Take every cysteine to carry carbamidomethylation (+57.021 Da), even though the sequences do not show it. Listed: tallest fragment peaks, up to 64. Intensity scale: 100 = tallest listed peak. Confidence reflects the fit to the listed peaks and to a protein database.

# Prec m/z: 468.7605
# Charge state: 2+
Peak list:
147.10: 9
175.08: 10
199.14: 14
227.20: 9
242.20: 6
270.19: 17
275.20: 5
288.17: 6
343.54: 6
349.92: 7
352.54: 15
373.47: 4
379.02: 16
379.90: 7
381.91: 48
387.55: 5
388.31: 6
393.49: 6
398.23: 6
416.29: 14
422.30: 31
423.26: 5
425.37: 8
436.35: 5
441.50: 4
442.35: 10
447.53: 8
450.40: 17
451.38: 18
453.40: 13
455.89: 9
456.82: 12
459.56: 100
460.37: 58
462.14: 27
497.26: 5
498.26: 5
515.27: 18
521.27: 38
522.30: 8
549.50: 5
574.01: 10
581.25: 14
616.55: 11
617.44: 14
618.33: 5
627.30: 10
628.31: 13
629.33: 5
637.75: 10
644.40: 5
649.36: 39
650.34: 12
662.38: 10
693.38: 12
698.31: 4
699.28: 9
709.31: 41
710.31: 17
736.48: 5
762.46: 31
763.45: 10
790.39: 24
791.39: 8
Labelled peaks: 275.20 [y2 +QK], 422.30 [y3 +F], 521.27 [y4 +V], 649.36 [y5 +Q], 762.46 [y6 +L], 381.91 [y6^2+], 425.37 [y7^2+ +S], 175.08 [b2 +SS], 288.17 [b3 +L], 416.29 [b4 +Q], 515.27 [b5 +V], 662.38 [b6 +F], 790.39 [b7 +Q], 270.19 [b3-H2O], 398.23 [b4-H2O], 497.26 [b5-H2O], 498.26 [b5-NH3], 644.40 [b6-H2O], 388.31 [a4], 147.10 [y1 or a2], 459.56 [p-H2O^2+], 423.26 [y3 M+1], 522.30 [y4 M+1], 650.34 [y5 M+1], 763.45 [y6 M+1], 791.39 [b7 M+1]
Putative peptide: SSLQVFQK
Probability correct: 0.99
Mods: none
Chemical formula: C42H69N11O13
Calculated mass: 935.5076 Da
Precursor mass error: -1.3 ppm
Matched intensity: 51%
Bond coverage: 7 of 7
Protein: Protein G7c (CGI_10009100, K1PCK5)
Protein's organism: Magallana gigas
Neutral mass: 935.506 Da

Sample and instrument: Source species: Magallana gigas. Sample conditions: material: gill mitochondria; extract: phosphoprotein-enriched mitochondrial proteins. Peptides were produced with trypsin as the protease. Expect fragment mass errors of up to 0.5 m/z.